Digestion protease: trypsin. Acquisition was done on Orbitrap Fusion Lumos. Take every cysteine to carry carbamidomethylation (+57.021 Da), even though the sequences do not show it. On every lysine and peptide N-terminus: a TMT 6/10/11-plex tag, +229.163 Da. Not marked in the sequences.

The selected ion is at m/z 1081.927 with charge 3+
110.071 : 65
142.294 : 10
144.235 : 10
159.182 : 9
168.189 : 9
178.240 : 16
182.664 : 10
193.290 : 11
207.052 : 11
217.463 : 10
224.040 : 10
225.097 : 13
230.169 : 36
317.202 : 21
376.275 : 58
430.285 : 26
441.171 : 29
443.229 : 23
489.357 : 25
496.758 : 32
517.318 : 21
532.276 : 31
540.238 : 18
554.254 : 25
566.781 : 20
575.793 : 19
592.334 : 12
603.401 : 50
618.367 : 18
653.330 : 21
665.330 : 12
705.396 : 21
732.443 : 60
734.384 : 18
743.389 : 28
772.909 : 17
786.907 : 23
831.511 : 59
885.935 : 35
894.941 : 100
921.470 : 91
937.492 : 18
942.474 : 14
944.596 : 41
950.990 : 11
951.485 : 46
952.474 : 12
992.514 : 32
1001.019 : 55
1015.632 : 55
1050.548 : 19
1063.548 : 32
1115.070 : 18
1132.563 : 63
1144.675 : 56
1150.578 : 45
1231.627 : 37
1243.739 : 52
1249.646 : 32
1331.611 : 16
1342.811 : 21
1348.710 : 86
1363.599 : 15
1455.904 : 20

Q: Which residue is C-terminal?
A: K (lysine).

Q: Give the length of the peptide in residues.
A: Number of residues: 27.

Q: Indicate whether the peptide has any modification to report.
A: No.

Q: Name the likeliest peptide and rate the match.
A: SISTSTDAASVVHSTDLVVEAIVENLK - 99%

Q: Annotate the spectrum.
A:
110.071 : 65 imm(H)
142.294 : 10 unassigned
144.235 : 10 unassigned
159.182 : 9 unassigned
168.189 : 9 unassigned
178.240 : 16 unassigned
182.664 : 10 unassigned
193.290 : 11 unassigned
207.052 : 11 unassigned
217.463 : 10 unassigned
224.040 : 10 unassigned
225.097 : 13 internal HS
230.169 : 36 intact tag
317.202 : 21 b_1
376.275 : 58 y_1
430.285 : 26 b_2
441.171 : 29 internal HSTD
443.229 : 23 unassigned
489.357 : 25 y_2
496.758 : 32 unassigned
517.318 : 21 b_3
532.276 : 31 unassigned
540.238 : 18 unassigned
554.254 : 25 unassigned
566.781 : 20 unassigned
575.793 : 19 unassigned
592.334 : 12 unassigned
603.401 : 50 y_3
618.367 : 18 b_4
653.330 : 21 unassigned
665.330 : 12 unassigned
705.396 : 21 b_5
732.443 : 60 y_4
734.384 : 18 b_13-H2O^2
743.389 : 28 b_13^2
772.909 : 17 unassigned
786.907 : 23 b_14^2
831.511 : 59 y_5
885.935 : 35 b_16-H2O^2
894.941 : 100 b_16^2
921.470 : 91 b_7
937.492 : 18 unassigned
942.474 : 14 b_17-H2O^2
944.596 : 41 y_6
950.990 : 11 unassigned
951.485 : 46 b_17^2
952.474 : 12 unassigned
992.514 : 32 b_8
1001.019 : 55 b_18^2
1015.632 : 55 y_7
1050.548 : 19 b_19^2
1063.548 : 32 b_9
1115.070 : 18 b_20^2
1132.563 : 63 b_10-H2O
1144.675 : 56 y_8
1150.578 : 45 b_10
1231.627 : 37 b_11-H2O
1243.739 : 52 y_9
1249.646 : 32 b_11
1331.611 : 16 unassigned
1342.811 : 21 y_10
1348.710 : 86 b_12
1363.599 : 15 unassigned
1455.904 : 20 y_11

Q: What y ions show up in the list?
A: y1, y2, y3, y4, y5, y6, y7, y8, y9, y10 and y11.

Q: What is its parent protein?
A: 3-hydroxyacyl-CoA dehydrogenase (HADH, A0ABI7YAW0), residues 105 to 131.

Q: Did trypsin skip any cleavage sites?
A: None present.

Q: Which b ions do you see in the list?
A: b1, b2, b3, b4, b5, b7, b8, b9, b10, b11, b12, b13, b14, b16, b17, b18, b19 and b20.